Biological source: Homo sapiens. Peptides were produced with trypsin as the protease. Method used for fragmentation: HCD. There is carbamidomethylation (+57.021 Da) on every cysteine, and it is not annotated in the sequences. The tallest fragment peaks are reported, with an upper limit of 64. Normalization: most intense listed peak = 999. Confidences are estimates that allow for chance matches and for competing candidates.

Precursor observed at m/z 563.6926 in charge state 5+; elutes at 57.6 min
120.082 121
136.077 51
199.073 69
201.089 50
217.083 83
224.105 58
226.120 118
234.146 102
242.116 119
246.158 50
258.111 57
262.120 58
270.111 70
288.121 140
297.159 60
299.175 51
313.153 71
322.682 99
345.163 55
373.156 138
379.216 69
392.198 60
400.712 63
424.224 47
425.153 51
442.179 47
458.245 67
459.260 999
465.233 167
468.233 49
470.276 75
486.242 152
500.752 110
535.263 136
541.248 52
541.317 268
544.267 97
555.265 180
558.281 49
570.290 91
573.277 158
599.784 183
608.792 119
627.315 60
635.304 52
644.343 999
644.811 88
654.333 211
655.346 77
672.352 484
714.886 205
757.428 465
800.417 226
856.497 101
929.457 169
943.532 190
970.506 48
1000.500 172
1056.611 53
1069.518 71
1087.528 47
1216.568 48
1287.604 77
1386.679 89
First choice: IRAEAMQEASEAVPSGMLSVLGQPQSK, 99%
Modifications: none
Formula: C118H200N34O41S2
Theoretical neutral mass: 2813.4052 Da
Protein match: Malonyl-CoA-acyl carrier protein transacylase, mitochondrial (MCAT, Q8IVS2)
Taxon: Homo sapiens
Observed mass: 2813.427 Da
Fragment matches: 234.15 is y2 | 459.26 is y4 | 644.34 is y6 | 757.43 is y7 | 379.22 is y7^2 | 856.50 is y8 | 943.53 is y9 | 1056.61 is y10 | 714.89 is y14^2 | 470.28 is b4 | 541.32 is b5 | 672.35 is b6 | 800.42 is b7 | 400.71 is b7^2 | 929.46 is b8 | 465.23 is b8^2 | 1000.50 is b9 | 500.75 is b9^2 | 1087.53 is b10 | 544.27 is b10^2 | 1216.57 is b11 | 608.79 is b11^2 | 1287.60 is b12 | 1386.68 is b13 | 570.29 is y5-NH3 | 627.32 is y6-NH3 | 392.20 is b7-NH3^2 | 1069.52 is b10-H2O | 535.26 is b10-H2O^2 | 599.78 is b11-H2O^2 | 635.30 is b12-H2O^2 | 199.07 is internal SE-H2O | 201.09 is internal AE | 217.08 is internal SE | 224.11 is internal PSG-H2O | 226.12 is internal QP | 242.12 is internal PSG | 258.11 is internal QE | 270.11 is internal EAS-H2O | 288.12 is internal EAS | 299.18 is internal LGQ | 313.15 is internal PQS | 373.16 is internal PSGM | 486.24 is internal PSGML | 573.28 is internal PSGMLS